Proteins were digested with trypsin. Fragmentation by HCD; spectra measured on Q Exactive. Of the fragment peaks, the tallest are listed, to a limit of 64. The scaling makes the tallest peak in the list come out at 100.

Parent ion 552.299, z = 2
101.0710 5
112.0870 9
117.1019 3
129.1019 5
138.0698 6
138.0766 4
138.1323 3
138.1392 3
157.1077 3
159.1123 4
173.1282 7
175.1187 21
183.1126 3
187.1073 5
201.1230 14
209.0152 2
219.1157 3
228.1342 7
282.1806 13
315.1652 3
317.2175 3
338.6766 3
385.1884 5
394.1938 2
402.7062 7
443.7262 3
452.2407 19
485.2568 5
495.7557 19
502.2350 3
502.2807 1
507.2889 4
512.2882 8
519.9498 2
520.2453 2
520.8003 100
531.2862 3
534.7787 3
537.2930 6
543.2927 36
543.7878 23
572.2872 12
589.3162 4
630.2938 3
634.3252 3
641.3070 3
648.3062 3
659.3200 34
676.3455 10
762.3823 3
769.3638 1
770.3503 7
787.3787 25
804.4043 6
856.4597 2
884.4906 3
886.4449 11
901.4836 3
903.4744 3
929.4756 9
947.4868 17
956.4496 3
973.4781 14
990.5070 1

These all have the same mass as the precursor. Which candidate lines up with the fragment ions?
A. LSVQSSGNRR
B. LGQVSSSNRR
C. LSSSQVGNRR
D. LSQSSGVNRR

Option A.

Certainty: 99%
Fragment matches:
101.0710  Imm-Q
112.0870  Imm-R-NH3
157.1077  y1-H2O
159.1123  int(SV-CO)
173.1282  a2
175.1187  y1
183.1126  b2-H2O
187.1073  int(SV)
201.1230  b2
228.1342  int(VQ)
282.1806  b3-H2O
315.1652  int(SVQ)
338.6766  y6²⁺
394.1938  y7-NH3²⁺
402.7062  y7²⁺
443.7262  y8-NH3²⁺
452.2407  y8²⁺
485.2568  y4-NH3
495.7557  y9²⁺
502.2807  y4
543.2927  parent-H2O²⁺
543.7878  parent-NH3²⁺
572.2872  y5-NH3
589.3162  y5
659.3200  y6-NH3
676.3455  y6
787.3787  y7-NH3
804.4043  y7
886.4449  y8-NH3
901.4836  a9
903.4744  y8
929.4756  b9
973.4781  y9-NH3
990.5070  y9